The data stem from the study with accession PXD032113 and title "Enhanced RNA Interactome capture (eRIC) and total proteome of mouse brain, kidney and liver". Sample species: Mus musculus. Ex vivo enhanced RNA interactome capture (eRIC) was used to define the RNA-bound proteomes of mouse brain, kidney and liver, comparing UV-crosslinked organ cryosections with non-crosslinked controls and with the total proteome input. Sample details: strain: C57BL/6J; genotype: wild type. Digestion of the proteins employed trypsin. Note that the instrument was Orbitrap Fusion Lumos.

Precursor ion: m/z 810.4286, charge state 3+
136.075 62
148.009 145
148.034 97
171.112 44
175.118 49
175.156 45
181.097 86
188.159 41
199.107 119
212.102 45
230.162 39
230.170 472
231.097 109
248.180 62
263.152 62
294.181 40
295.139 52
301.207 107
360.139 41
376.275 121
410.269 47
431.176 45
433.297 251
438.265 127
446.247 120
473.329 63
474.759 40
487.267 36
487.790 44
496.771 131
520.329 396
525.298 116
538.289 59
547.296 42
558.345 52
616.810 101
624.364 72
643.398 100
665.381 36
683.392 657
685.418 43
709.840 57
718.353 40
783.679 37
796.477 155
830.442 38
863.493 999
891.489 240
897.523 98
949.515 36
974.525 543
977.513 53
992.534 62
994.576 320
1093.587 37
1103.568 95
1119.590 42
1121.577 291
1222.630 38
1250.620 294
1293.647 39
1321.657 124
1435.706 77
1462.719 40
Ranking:
  (tmt)-AHSVN(-nh3)GITEEANPTIYSGK(tmt) | moderate
Peak identities: 136.075: immonium Y | 171.112: int(GI) | 181.097: int(PT-H2O) | 199.107: int(PT) | 212.102: int(NP) | 230.170: cleaved tag | 231.097: int(TE) | 263.152: b3 2+ | 301.207: b1 | 360.139: int(TEE) | 376.275: y1 | 410.269: a2 | 431.176: int(TEEA) | 433.297: y2 | 438.265: b2 | 446.247: b7 2+ | 496.771: b8 2+ | 520.329: y3 | 525.298: b3 | 616.810: b10-H2O 2+ | 624.364: b4 | 665.381: y4-H2O | 683.392: y4 | 709.840: b12-NH3 2+ | 718.353: b12 2+ | 796.477: y5 | 863.493: a7 | 891.489: b7 | 897.523: y6 | 974.525: b8-H2O | 992.534: b8 | 994.576: y7 | 1093.587: a9 | 1103.568: b9-H2O | 1121.577: b9 | 1222.630: a10 | 1250.620: b10 | 1321.657: b11 | 1435.706: b12